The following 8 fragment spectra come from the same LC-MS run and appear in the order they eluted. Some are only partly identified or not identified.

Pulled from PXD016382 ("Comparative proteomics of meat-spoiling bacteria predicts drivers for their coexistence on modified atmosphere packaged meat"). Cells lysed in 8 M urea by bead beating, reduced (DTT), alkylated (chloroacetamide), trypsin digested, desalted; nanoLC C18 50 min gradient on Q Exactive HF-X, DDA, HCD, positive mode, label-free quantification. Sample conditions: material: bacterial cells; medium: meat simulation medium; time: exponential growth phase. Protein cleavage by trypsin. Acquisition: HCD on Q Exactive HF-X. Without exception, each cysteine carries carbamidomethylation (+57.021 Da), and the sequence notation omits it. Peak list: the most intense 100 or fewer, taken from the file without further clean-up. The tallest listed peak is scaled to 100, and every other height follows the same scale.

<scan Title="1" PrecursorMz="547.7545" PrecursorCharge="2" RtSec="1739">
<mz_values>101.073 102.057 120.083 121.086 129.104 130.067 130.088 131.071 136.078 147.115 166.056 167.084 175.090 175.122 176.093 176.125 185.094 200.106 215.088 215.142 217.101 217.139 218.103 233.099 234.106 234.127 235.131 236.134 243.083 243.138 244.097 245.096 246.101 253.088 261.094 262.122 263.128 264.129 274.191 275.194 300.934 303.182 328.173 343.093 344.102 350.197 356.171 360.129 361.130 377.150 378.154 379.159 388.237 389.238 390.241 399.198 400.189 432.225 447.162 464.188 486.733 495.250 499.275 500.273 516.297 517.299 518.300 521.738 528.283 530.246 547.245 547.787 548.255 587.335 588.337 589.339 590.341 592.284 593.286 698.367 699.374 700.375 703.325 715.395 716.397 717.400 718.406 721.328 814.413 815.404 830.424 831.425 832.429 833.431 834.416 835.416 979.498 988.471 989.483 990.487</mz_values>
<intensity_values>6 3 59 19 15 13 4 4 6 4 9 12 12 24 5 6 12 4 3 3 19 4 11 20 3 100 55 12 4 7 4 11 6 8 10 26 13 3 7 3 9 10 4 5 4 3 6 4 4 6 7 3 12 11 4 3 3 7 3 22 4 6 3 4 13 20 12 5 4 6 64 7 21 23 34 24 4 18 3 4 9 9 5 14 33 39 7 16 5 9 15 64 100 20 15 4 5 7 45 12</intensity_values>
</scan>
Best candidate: EMLEKPNSM(+15.99) (90%)
Theoretical neutral mass: 1093.4784 Da
Cleavages seen: 6 of 8
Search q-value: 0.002
Observed mass: 1093.494 Da
Peaks accounted for:
- 102.057: a1
- 166.056: y1
- 233.099: a2
- 243.083: b2-H2O
- 253.088: y2
- 261.094: b2
- 356.171: b3-H2O
- 400.189: y4-CH4SO
- 447.162: y4-NH3
- 464.188: y4
- 528.283: y5-CH4SO
- 592.284: y5
- 593.286: y5 isotope
- 703.325: y6-H2O
- 721.328: y6
- 834.416: y7
- 835.416: y7 isotope

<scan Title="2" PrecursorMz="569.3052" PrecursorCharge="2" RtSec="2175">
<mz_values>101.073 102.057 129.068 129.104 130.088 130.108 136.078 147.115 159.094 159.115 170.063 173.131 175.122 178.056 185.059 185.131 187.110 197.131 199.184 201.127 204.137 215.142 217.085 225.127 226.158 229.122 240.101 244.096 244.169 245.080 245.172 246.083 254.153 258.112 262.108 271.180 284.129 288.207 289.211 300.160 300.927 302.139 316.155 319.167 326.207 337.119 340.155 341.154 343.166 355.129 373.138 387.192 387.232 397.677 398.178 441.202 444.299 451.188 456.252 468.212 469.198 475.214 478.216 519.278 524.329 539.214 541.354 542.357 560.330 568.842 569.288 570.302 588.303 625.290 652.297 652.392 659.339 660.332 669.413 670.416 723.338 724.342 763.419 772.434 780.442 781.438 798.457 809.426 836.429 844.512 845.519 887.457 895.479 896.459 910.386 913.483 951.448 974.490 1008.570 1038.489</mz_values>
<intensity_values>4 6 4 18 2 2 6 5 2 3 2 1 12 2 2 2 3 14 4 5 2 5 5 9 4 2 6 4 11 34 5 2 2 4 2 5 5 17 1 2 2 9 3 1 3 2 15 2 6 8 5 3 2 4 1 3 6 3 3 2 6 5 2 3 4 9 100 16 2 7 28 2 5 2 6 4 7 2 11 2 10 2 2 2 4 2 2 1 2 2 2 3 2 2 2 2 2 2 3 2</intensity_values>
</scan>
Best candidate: E(-18.01)IDEQPGVIR (65%); or EID(-18.01)EQPGVIR (10%); or EIDE(-18.01)QPGVIR (10%)
Observed mass: 1136.596 Da
Peaks accounted for for the first candidate:
- 101.073: imm(Q)
- 102.057: imm(E)
- 175.122: y1
- 197.131: a2
- 201.127: internal ID-CO
- 217.085: internal DE-CO
- 225.127: b2
- 229.122: internal ID
- 240.101: internal EQ-H2O
- 245.080: internal DE
- 246.083: internal DE isotope
- 254.153: internal PGV
- 258.112: internal EQ
- 271.180: y5++
- 288.207: y2
- 289.211: y2 isotope
- 340.155: b3
- 355.129: internal DEQ-H2O
- 373.138: internal DEQ
- 441.202: a4
- 444.299: y4
- 451.188: b4-H2O
- 469.198: b4
- 524.329: y5-NH3
- 541.354: y5
- 542.357: y5 isotope
- 652.392: y6-NH3
- 669.413: y6
- 670.416: y6 isotope
- 780.442: y7-H2O
- 798.457: y7
- 895.479: y8-H2O
- 896.459: y8-NH3
- 913.483: y8
- 1008.570: y9-H2O

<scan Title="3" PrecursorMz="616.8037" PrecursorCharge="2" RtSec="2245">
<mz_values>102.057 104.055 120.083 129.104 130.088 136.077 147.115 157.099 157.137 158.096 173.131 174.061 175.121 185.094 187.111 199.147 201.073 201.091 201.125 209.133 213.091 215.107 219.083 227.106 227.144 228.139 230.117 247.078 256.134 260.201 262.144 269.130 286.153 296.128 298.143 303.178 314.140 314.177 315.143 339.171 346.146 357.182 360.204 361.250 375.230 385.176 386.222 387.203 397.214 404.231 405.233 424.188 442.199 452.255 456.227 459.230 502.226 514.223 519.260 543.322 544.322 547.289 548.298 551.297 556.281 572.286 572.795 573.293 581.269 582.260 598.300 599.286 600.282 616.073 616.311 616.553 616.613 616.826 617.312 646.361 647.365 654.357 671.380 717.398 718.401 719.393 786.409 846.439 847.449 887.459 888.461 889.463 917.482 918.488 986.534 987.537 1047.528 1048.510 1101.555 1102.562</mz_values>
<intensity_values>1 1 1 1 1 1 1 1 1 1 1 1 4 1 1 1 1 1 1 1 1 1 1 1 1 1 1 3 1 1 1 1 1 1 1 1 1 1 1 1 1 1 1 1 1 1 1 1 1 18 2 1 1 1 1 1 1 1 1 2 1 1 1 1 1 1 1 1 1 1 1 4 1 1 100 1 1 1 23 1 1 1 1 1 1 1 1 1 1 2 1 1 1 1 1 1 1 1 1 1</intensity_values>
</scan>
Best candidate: MDVTDQPALDK (99%)
Theoretical neutral mass: 1231.5755 Da
Cleavages seen: 9 of 10
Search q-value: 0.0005
Observed mass: 1231.593 Da
Peaks accounted for:
- 104.055: imm(M)
- 129.104: y1-H2O
- 130.088: y1-NH3
- 147.115: y1
- 219.083: a2
- 247.078: b2
- 262.144: y2
- 346.146: b3
- 375.230: y3
- 543.322: y5
- 544.322: y5 isotope
- 654.357: y6-NH3
- 671.380: y6
- 786.409: y7
- 887.459: y8
- 888.461: y8 isotope
- 889.463: y8 2nd isotope
- 986.534: y9
- 987.537: y9 isotope
- 1101.555: y10
- 1102.562: y10 isotope

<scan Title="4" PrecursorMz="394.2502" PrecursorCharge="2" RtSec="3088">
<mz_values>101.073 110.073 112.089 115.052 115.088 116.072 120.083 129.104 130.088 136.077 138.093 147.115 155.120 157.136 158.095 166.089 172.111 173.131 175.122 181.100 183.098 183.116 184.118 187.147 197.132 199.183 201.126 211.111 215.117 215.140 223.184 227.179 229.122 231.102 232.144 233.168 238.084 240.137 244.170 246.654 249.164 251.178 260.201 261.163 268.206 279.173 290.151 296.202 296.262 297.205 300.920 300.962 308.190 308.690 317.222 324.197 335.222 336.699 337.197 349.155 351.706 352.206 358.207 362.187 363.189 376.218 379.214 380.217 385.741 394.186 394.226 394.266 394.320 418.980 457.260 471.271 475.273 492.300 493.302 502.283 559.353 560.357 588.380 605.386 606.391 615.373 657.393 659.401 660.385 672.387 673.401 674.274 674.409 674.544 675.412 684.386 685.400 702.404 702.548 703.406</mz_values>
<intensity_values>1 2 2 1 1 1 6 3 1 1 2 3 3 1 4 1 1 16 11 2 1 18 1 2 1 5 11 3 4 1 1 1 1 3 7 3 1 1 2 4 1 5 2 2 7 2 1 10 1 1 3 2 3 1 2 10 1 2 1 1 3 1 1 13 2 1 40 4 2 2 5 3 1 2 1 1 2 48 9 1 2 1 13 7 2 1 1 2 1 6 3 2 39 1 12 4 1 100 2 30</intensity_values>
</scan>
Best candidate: LS(-18.01)IIFGR (90%)
Theoretical neutral mass: 786.4752 Da
Cleavages seen: 6 of 6
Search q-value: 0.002
Observed mass: 786.486 Da
Peaks accounted for:
- 112.089: imm(R-NH3)
- 120.083: imm(F)
- 155.120: a2
- 158.095: y1-NH3
- 175.122: y1
- 183.116: b2
- 184.118: b2 isotope
- 199.183: internal II-CO
- 215.117: y2-NH3
- 227.179: internal II
- 232.144: y2
- 233.168: internal IF-CO
- 246.654: y4++
- 261.163: internal IF
- 268.206: a3
- 296.202: b3
- 297.205: b3 isotope
- 362.187: y3-NH3
- 363.189: y3-NH3 isotope
- 379.214: y3
- 380.217: y3 isotope
- 385.741: prec-NH3++
- 475.273: y4-NH3
- 492.300: y4
- 493.302: y4 isotope
- 605.386: y5
- 606.391: y5 isotope
- 674.409: y6
- 675.412: y6 isotope

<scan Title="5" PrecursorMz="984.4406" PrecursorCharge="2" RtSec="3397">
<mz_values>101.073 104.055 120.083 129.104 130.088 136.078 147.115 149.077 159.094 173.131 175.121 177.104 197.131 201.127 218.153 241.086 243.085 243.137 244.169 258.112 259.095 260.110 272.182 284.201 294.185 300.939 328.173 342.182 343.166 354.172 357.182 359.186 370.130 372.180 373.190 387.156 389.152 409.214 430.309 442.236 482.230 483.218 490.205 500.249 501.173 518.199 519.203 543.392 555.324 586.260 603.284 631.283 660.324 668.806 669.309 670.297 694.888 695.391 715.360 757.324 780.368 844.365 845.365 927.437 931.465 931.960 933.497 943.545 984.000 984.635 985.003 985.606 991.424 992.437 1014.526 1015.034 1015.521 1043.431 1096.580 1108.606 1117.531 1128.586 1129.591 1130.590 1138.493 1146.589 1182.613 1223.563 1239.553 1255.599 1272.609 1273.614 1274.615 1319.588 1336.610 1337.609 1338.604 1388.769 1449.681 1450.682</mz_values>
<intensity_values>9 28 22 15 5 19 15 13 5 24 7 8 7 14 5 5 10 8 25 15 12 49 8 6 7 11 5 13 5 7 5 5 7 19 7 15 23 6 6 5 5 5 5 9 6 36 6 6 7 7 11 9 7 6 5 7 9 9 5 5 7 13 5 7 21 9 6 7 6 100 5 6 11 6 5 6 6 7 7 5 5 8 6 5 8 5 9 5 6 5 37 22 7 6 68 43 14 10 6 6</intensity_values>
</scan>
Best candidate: MQEELPTFFSSNM(+15.99)DFK via the M+1 peak (90%)
Theoretical neutral mass: 1965.8489 Da
Cleavages seen: 13 of 15
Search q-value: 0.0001
Observed mass: 1966.867 Da (M+1 peak)
Peaks accounted for:
- 101.073: imm(Q)
- 104.055: imm(M)
- 120.083: imm(F)
- 129.104: y1-H2O
- 130.088: y1-NH3
- 147.115: y1
- 243.085: b2-NH3
- 260.110: b2
- 294.185: y2
- 354.172: internal EEL-H2O
- 372.180: internal EEL
- 387.156: internal QEE
- 389.152: b3
- 409.214: y3
- 490.205: a4
- 501.173: b4-NH3
- 518.199: b4
- 519.203: b4 isotope
- 631.283: b5
- 668.806: y11++
- 669.309: y11++ isotope
- 670.297: y5
- 757.324: y6
- 780.368: y7-CH4SO
- 844.365: y7
- 845.365: y7 isotope
- 927.437: y8-CH4SO
- 991.424: y8
- 1138.493: y9
- 1239.553: y10
- 1272.609: y11-CH4SO
- 1273.614: y11-CH4SO isotope
- 1274.615: y11-CH4SO 2nd isotope
- 1319.588: y11-NH3
- 1336.610: y11
- 1337.609: y11 isotope
- 1338.604: y11 2nd isotope
- 1449.681: y12
- 1450.682: y12 isotope

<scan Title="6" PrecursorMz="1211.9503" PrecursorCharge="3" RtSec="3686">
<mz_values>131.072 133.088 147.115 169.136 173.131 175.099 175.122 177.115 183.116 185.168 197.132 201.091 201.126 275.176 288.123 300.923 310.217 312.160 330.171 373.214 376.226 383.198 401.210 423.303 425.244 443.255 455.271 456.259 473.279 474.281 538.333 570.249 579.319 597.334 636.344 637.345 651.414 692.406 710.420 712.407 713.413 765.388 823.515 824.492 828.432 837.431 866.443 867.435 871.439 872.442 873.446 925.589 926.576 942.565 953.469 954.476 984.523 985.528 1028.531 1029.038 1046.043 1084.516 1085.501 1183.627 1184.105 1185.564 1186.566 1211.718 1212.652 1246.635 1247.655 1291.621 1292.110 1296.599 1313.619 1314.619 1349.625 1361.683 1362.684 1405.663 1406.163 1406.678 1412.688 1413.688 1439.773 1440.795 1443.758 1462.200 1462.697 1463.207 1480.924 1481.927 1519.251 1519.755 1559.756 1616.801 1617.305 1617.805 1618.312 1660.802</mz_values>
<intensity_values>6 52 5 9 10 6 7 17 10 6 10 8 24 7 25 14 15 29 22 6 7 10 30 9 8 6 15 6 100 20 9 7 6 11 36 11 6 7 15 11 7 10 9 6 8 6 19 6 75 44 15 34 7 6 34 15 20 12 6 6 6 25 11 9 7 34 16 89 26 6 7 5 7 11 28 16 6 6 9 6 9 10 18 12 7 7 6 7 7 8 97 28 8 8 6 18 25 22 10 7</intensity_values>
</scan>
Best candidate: LSEAPVLIIDGAHNNEGIETFVQTMSTEYPTQK via the M+1 peak (99%)
Theoretical neutral mass: 3631.7716 Da
Cleavages seen: 22 of 32
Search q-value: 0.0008
Observed mass: 3632.829 Da (M+1 peak)
Peaks accounted for:
- 147.115: y1
- 169.136: internal PV-CO
- 173.131: a2
- 183.116: b2-H2O
- 197.132: internal PV
- 201.091: internal EA
- 201.126: b2
- 275.176: y2
- 288.123: internal SEA
- 310.217: internal PVL
- 312.160: b3-H2O
- 330.171: b3
- 373.214: a4
- 376.226: y3
- 383.198: y6++
- 401.210: b4
- 423.303: internal PVLI
- 455.271: y4-H2O
- 456.259: y4-NH3
- 473.279: y4
- 474.281: y4 isotope
- 579.319: b6-H2O
- 597.334: b6
- 636.344: y5
- 637.345: y5 isotope
- 651.414: internal PVLIID
- 692.406: b7-H2O
- 710.420: b7
- 765.388: y6
- 823.515: b8
- 828.432: b16-H2O++
- 837.431: b16++
- 866.443: y7
- 953.469: y8
- 954.476: y8 isotope
- 1028.531: b20-H2O++
- 1029.038: b20-H2O++ isotope
- 1084.516: y9
- 1185.564: y10
- 1186.566: y10 isotope
- 1291.621: y23++
- 1296.599: y11-NH3
- 1313.619: y11
- 1314.619: y11 isotope
- 1405.663: y25++
- 1406.163: y25++ isotope
- 1412.688: y12
- 1413.688: y12 isotope
- 1462.200: y26++
- 1462.697: y26++ isotope
- 1463.207: y26++ 2nd isotope
- 1559.756: y13
- 1616.801: y29++
- 1617.305: y29++ isotope
- 1617.805: y29++ 2nd isotope
- 1618.312: y29++ 3rd isotope
- 1660.802: y14

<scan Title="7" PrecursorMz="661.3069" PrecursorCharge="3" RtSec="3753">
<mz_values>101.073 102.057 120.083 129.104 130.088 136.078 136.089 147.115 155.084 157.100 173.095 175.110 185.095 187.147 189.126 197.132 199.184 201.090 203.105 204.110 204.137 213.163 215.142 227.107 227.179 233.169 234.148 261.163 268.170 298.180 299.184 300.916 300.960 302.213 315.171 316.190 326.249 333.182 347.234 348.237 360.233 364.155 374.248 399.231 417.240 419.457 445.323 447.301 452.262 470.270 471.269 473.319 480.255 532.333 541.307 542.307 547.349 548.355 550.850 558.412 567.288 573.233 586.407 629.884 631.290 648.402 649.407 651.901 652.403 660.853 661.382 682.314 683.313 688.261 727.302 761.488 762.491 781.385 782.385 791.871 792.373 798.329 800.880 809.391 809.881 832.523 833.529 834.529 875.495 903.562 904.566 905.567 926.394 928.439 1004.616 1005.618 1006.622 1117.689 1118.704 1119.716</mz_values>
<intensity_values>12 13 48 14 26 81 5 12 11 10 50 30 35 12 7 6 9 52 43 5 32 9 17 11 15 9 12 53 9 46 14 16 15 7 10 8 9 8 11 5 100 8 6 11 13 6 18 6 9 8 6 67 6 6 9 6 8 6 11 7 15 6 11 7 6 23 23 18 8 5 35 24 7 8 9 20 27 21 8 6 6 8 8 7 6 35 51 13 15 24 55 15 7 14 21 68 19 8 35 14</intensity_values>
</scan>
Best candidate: AEYPELAQQFVDSFEGK plus an aluminium ion in place of three protons (+23.958 Da), site not determined (90%)
Observed mass: 1980.899 Da
Peaks accounted for:
- 101.073: imm(Q)
- 102.057: imm(E)
- 120.083: imm(F)
- 129.104: y1-H2O
- 130.088: y1-NH3
- 136.078: imm(Y)
- 147.115: y1
- 173.095: a2
- 201.090: b2
- 204.137: y2
- 315.171: y3-H2O
- 333.182: y3
- 364.155: b3
- 480.255: y4
- 567.288: y5
- 682.314: y6
- 683.313: y6 isotope
- 727.302: b6
- 781.385: y7
- 782.385: y7 isotope
- 798.329: b7
- 800.880: y14-H2O++
- 809.881: y14++
- 926.394: b8
- 928.439: y8

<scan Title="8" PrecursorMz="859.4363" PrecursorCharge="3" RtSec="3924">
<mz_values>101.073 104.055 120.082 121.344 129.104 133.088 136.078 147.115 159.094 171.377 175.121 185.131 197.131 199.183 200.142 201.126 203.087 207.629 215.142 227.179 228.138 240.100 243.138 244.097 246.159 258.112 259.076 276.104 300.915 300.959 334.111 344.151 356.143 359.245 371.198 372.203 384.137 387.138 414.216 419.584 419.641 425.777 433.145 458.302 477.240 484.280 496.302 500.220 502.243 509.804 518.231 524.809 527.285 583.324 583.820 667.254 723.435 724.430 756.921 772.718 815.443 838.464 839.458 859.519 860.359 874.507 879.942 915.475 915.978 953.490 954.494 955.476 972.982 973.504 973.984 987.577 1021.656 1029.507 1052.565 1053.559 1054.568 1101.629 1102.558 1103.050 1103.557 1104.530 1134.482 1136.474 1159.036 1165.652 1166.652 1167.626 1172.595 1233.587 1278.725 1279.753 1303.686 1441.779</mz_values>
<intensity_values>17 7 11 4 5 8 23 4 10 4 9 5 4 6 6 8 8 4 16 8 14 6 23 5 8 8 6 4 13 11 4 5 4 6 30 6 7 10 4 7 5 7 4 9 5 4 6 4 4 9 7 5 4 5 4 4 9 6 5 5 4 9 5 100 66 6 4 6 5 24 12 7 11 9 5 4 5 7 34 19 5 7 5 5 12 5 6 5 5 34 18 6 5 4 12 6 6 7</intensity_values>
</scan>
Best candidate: IEQM(+15.99)IDAMDAYIIVDDLNHLAR via the M+1 peak (99%)
Theoretical neutral mass: 2574.2458 Da
Cleavages seen: 18 of 21
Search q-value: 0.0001
Observed mass: 2575.287 Da (M+1 peak)
Peaks accounted for:
- 101.073: imm(Q)
- 104.055: imm(M)
- 136.078: imm(Y)
- 175.121: y1
- 185.131: internal LA
- 199.183: internal II-CO
- 200.142: internal LN-CO
- 203.087: internal AM
- 215.142: a2
- 227.179: internal II
- 228.138: internal LN
- 240.100: internal EQ-H2O
- 243.138: b2
- 246.159: y2
- 258.112: internal EQ
- 276.104: internal QM(+15.99)
- 344.151: internal DDL
- 359.245: y3
- 371.198: b3
- 372.203: b3 isotope
- 433.145: internal DAMD
- 477.240: y8++
- 496.302: y4
- 500.220: b4-H2O
- 518.231: b4
- 583.324: y10++
- 583.820: y10++ isotope
- 723.435: y6
- 756.921: y13++
- 838.464: y7
- 879.942: y15++
- 915.475: y16++
- 915.978: y16++ isotope
- 953.490: y8
- 954.494: y8 isotope
- 972.982: y17++
- 1029.507: y18++
- 1052.565: y9
- 1053.559: y9 isotope
- 1054.568: y9 2nd isotope
- 1134.482: b10
- 1165.652: y10
- 1166.652: y10 isotope
- 1278.725: y11
- 1441.779: y12